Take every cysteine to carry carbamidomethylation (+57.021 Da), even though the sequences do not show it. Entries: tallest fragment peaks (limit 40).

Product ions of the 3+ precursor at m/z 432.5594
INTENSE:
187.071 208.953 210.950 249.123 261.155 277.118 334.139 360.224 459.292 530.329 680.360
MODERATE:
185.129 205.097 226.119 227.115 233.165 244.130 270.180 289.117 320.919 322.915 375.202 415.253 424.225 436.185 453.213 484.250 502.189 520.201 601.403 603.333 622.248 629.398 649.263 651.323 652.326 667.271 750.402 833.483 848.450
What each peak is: 261.16 (y_2); 360.22 (y_3); 459.29 (y_4); 530.33 (y_5); 629.40 (y_6); 833.48 (y_8); 187.07 (b_2); 334.14 (b_3); 520.20 (b_5); 667.27 (b_6); 244.13 (y_2-NH3); 502.19 (b_5-H2O); 649.26 (b_6-H2O); 205.10 (internal GF); 249.12 (internal EF-CO); 270.18 (internal VAV); 277.12 (internal EF); 375.20 (internal GFVA)
Top candidate: GEFEGFVAVVNK 0.99
Formula: C60H90N14O18
Theoretical neutral mass: 1294.6558 Da
Precursor error: +0.5 ppm
Matched intensity: 69%
Bond coverage: 9 of 11
Protein: Dipeptidyl peptidase 3 (DPP3, Q9NY33)
Protein's organism: Homo sapiens
Measured neutral mass: 1294.656 Da

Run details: Sample species: Homo sapiens. Experimental condition: material: exosomes (extracellular vesicles) from AML blasts; clinical group: acute myeloid leukemia; method: LC-MS/MS, Q Exactive. The digesting enzyme was trypsin. Fragmentation method: HCD.